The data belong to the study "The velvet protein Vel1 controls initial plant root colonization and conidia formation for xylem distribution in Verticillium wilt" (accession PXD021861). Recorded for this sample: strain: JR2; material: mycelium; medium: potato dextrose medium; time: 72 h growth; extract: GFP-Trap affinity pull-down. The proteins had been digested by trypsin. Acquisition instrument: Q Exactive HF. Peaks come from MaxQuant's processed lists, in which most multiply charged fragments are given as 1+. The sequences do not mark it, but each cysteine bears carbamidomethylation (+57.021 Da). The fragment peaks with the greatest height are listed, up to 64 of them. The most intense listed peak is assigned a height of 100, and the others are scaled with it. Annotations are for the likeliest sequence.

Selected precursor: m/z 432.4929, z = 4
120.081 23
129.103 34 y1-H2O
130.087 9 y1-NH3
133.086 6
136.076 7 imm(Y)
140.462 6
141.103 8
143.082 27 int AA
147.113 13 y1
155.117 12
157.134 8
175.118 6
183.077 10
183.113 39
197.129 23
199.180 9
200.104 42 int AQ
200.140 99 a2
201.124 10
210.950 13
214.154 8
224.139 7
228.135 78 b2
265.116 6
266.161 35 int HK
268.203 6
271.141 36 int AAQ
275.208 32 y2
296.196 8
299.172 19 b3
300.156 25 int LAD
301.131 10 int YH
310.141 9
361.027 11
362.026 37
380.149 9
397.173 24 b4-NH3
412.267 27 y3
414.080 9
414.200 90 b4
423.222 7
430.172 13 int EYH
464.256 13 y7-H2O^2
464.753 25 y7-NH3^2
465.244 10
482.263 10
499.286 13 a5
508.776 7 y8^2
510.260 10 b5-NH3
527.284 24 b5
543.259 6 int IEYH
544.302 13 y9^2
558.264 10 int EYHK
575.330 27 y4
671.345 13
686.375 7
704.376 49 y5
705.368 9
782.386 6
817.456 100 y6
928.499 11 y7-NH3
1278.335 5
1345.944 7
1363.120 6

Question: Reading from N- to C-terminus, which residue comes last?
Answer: Lysine, symbol K.

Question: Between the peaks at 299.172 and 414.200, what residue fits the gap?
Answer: With a residue mass of 115.027, aspartate (D) matches the gap of 115.028.

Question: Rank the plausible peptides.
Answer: NLADLIAAQIEYHKK (prob. 99%)